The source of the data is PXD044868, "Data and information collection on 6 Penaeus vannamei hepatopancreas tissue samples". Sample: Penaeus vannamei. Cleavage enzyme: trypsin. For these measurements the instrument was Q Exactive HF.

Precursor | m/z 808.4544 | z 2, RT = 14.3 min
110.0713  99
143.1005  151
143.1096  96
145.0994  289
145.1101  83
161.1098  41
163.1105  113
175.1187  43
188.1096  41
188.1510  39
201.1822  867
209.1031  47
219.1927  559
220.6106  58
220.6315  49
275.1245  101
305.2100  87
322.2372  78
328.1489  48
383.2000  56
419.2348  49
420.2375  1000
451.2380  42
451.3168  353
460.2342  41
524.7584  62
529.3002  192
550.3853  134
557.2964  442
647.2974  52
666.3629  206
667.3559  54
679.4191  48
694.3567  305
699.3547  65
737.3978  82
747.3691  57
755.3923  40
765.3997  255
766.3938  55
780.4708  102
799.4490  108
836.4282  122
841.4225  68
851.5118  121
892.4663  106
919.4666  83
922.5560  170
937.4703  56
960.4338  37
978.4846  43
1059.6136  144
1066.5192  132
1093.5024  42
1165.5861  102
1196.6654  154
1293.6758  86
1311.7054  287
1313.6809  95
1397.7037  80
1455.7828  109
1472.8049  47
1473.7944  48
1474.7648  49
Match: (+304.21)-DHHAATEVK(+304.21), almost certain
PTMs: an iTRAQ 8-plex tag on the N-terminus and an iTRAQ 8-plex tag on K9; Formula: C56[13C]14H114N20[15N]2O21; Explained intensity: 54%; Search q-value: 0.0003; Taxon: Penaeus vannamei
Peak labels:
110.07: imm. H
209.10: internal-HA
275.12: internal-HH
305.21: tag ion
383.20: b4++
420.24: b1+
451.32: y1+
460.23: b6-H2O++
524.76: b7-H2O++
529.30: a2+
550.39: y2+
557.30: b2+
666.36: a3+
694.36: b3+
737.40: a4+
765.40: b4+
780.47: y4+
799.45: precursor-H2O++
836.43: b5+
851.51: y5+
919.47: b6-H2O+
922.56: y6+
937.47: b6+
1059.61: y7+
1066.52: b7+
1165.59: b8+
1196.67: y8+